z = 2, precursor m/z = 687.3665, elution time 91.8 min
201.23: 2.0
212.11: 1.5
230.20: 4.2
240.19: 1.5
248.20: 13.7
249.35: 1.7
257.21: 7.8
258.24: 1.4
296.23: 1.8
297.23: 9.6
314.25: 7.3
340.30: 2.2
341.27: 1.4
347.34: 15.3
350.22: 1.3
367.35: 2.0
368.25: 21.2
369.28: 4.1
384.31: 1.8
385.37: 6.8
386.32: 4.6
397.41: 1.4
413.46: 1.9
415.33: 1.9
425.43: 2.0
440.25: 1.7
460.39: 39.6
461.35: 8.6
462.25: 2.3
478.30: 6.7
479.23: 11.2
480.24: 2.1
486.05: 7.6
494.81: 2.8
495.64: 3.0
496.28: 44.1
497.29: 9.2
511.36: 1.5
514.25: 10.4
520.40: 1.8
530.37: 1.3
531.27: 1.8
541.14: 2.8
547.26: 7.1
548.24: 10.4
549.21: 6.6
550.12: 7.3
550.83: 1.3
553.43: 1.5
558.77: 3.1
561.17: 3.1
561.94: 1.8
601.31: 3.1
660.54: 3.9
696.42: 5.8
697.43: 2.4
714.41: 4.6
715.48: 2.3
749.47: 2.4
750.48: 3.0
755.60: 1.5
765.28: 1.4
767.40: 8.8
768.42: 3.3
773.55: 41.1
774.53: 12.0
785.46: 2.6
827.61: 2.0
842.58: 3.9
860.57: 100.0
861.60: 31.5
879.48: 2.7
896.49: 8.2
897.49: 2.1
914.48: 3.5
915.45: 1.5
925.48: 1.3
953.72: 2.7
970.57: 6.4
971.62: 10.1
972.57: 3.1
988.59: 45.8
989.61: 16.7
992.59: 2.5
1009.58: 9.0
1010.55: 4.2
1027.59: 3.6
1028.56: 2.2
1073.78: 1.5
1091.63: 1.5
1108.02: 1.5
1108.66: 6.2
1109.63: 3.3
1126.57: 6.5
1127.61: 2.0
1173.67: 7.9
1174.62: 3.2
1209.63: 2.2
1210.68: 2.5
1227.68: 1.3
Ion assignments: y8 (860.57) | y9 (988.59) | b5-H2O (496.28) | y7 (773.55) | y4 (460.39) | y8 M+1 (861.60) | b4-H2O (368.25) | y9 M+1 (989.61) | y3 (347.34) | y2 (248.20) | y7 M+1 (774.53) | b5 (514.25) | y9-NH3 (971.62) | b10-H2O (1009.58) | b8-H2O (767.40) | y4 M+1 (461.35) | b9-H2O (896.49) | y11 (1173.67) | b11 (1126.57) | y9-H2O (970.57) | b11-H2O (1108.66) | b7-H2O (696.42) | b7 (714.41) | y6 (660.54) | y8-H2O (842.58) | b10 (1027.59) | b9 (914.48) | y11 M+1 (1174.62) | y9-NH3 M+1 (972.57) | b6 (601.31) | y9++ (494.81) | b8 (785.46) | b12-NH3 (1210.68) | b7 M+1 (715.48) | b12-H2O (1209.63) | b10 M+1 (1028.56) | b11 M+1 (1127.61) | b9 M+1 (915.45)
Top hit: EAGQQSIAELVTK (0.99)
Calculated mass: 1372.7198 Da
Precursor mass error: -1.0 ppm
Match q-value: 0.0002
Observed mass: 1372.718 Da

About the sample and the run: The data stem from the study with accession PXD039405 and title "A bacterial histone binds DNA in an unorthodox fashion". Sample details: organism: Bdellovibrio bacteriovorus; material: cells; extract: sucrose gradient top fraction (soluble cytosolic proteins); method: LTQ Orbitrap Velos, CID, 120 min stepped gradient. Protease for the digest: trypsin. Note that fragmentation was by CID. Fragment m/z values are accurate only to about 0.5.